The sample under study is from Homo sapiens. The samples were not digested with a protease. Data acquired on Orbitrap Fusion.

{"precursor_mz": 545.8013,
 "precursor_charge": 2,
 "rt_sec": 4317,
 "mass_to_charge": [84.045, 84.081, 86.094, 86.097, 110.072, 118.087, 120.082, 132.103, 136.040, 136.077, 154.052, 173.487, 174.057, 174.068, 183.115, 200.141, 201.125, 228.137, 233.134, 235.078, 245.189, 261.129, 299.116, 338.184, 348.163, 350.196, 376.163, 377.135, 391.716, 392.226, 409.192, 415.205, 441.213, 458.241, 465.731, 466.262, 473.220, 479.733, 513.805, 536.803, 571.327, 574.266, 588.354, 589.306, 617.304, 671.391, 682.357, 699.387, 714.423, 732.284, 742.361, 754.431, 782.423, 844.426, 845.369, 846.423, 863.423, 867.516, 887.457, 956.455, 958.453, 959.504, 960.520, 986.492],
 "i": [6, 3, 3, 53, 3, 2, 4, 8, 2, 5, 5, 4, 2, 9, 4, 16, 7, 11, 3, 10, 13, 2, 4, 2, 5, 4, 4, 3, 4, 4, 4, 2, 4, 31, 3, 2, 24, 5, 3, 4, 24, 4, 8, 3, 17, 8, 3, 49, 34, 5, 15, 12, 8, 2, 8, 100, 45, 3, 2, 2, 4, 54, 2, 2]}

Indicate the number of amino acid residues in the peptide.
Number of residues: 9.

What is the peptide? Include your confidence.
RVSDLQM[+15.9949]LL, 0.99

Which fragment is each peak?
b7 = 846.423; b8 = 959.504; imm(L/I) = 86.097; b6 = 699.387; b4 = 458.241; b5 = 571.327; y2 = 245.189; y1 = 132.103; a6 = 671.391; b7-CH4SO = 782.423; imm(Q-NH3) = 84.045; y3 = 392.226; prec-H2O 2+ = 536.803; b4-NH3 = 441.213; b6 2+ = 350.196; int. M[+15.9949]L-CO = 233.134; b6-NH3 = 682.357; prec-CH4SO 2+ = 513.805; b7-NH3 2+ = 415.205; int. M[+15.9949]L = 261.129

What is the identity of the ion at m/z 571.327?
You are looking at b5 at m/z 571.327, which corresponds to the first 5 residues (RVSDL), charge 1+.

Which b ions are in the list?
b4, b5, b6, b7 and b8.